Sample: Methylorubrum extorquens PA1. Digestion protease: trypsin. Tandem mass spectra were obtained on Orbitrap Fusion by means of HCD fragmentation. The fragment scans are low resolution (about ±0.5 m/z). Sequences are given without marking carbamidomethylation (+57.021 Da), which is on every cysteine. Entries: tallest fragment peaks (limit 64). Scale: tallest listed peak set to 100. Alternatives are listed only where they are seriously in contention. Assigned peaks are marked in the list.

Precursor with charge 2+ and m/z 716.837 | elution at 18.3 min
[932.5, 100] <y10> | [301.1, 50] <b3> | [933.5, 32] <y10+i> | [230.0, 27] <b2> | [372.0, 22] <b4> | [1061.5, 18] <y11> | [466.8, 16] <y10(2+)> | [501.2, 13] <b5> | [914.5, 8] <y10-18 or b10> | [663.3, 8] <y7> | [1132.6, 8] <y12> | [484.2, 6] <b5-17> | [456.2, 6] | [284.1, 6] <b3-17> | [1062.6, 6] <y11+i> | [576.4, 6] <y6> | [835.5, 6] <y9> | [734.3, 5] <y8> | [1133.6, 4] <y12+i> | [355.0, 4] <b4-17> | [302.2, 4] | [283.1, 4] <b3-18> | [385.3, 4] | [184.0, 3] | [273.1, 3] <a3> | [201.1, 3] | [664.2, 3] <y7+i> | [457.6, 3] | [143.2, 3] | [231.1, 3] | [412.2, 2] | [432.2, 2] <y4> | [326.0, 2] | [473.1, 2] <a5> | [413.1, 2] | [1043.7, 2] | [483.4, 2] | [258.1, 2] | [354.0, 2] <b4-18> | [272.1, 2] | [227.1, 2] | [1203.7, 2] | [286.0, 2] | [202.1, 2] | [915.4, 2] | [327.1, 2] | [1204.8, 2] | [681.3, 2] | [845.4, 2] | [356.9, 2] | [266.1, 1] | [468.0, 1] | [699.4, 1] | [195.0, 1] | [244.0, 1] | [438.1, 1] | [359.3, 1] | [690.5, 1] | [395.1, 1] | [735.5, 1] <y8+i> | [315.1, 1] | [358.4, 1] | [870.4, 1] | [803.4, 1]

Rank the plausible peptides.
NDAAEPTASGSGTVR
Posterior probability: 0.99
Lower-ranked matches: -

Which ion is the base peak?
Assignment for m/z 932.5: y10, i.e. the last 10 residues (PTASGSGTVR), charge 1+.

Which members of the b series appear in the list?
b2, b3, b4 and b5.

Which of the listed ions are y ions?
y4, y6, y7, y8, y9, y10, y11 and y12.

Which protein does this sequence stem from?
Protein HflC (BK022_00530, A0A1S1P5Q4), residues 302 to 316.